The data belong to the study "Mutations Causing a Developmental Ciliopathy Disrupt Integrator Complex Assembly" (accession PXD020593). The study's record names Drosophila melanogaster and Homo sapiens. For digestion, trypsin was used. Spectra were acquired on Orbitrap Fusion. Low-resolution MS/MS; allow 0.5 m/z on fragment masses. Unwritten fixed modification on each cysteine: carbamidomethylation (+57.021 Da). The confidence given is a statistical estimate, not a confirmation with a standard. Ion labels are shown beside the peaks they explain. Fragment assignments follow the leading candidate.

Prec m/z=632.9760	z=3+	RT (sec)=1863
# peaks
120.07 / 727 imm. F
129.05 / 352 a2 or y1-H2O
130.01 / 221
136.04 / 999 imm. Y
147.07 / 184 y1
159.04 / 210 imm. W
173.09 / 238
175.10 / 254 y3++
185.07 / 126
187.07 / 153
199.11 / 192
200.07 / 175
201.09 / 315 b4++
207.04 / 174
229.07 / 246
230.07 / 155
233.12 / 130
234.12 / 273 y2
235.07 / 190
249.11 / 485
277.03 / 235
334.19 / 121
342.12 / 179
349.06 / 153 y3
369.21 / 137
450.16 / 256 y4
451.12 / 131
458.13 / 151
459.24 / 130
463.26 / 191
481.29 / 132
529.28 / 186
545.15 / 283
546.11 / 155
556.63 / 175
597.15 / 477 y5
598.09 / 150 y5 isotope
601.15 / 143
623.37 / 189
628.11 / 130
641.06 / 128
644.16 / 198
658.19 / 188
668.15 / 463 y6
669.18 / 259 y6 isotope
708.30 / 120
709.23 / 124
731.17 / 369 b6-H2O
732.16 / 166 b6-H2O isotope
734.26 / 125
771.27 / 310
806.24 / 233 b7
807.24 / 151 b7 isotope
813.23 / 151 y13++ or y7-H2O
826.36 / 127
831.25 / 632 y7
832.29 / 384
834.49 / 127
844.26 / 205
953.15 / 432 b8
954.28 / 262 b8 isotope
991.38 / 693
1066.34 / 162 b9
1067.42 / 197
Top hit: VGDKWYGFIYAFTDSK (0.99)
Share of listed intensity explained: 49%
Bonds covered: 10 of 15
Taxon: Drosophila melanogaster
Precursor neutral mass: 1895.906 Da
Residues whose order the peaks leave open: V1-K4, W5-G7